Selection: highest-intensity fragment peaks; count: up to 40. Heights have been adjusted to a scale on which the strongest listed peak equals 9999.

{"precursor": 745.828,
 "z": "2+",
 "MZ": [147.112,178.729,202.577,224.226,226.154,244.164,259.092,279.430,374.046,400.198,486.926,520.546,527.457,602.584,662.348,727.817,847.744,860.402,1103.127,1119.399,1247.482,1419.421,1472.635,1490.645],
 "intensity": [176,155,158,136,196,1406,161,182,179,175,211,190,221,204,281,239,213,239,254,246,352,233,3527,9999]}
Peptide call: EEEDKDDEEKPK
Match probability: 90%
Lower-ranked matches: none
Elemental formula: C60H95N15O29; Calculated mass: 1489.6420 Da; Bond coverage: 5 of 11; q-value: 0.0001; Precursor neutral mass: 1489.641 Da
Identified fragments: {"prec+": 1490.645, "y2+": 244.164, "b10+": 1247.482, "b9+": 1119.399, "y7+": 860.402, "y2-H2O+": 226.154, "y1+": 147.112, "b2+": 259.092}

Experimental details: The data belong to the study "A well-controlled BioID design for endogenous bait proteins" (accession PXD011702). Sample: Homo sapiens. The sample: strain: HCT116; material: cells; treatment: doxorubicin and biotin; dose: doxorubicin 1 µM; biotin 50 µM; time: 24 h; medium: McCoy's 5A with dialyzed FBS; extract: streptavidin enrichment of biotinylated proteins. Proteins were proteolysed with trypsin. The instrument in this experiment was Q Exactive. Note that fragments of known charge are reported as if singly charged.